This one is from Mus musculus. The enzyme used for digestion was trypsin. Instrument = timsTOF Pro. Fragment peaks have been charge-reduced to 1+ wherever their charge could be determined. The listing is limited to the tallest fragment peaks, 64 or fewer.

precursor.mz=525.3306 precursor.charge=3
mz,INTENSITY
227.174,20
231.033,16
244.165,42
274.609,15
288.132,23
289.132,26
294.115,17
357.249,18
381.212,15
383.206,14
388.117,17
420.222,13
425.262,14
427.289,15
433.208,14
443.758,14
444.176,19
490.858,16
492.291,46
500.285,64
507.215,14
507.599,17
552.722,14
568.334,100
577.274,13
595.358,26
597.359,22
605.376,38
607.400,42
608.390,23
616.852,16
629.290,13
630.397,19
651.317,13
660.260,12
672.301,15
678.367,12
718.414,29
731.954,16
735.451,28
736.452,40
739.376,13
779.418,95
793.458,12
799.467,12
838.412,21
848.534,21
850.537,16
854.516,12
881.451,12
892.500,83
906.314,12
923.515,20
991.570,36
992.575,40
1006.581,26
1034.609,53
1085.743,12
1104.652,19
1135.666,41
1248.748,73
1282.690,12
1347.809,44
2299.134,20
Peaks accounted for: 568.334 (y9^2), 1248.748 (y10), 500.285 (VITW internal), 1034.609 (y8), 492.291 (IQHL internal), 1347.809 (y11), 244.165 (y2), 607.400 (y5), 1135.666 (y9), 718.414 (y6-NH3), 735.451 (y6), 848.534 (y7), 227.174 (b2), 1104.652 (b9), 357.249 (y3), 427.289 (LVIT internal)
Peptide call: ILVITWIQHLIPK
Estimated probability: 99%
PTMs: none
Theoretical neutral mass: 1572.9756 Da
Mass error: -3.6 ppm
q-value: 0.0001
Protein: Proteasome activator complex subunit 2 (Psme2, P97372)
Residues: 119-131
Species: Mus musculus
Order not fixed by the main ion series: P12-K13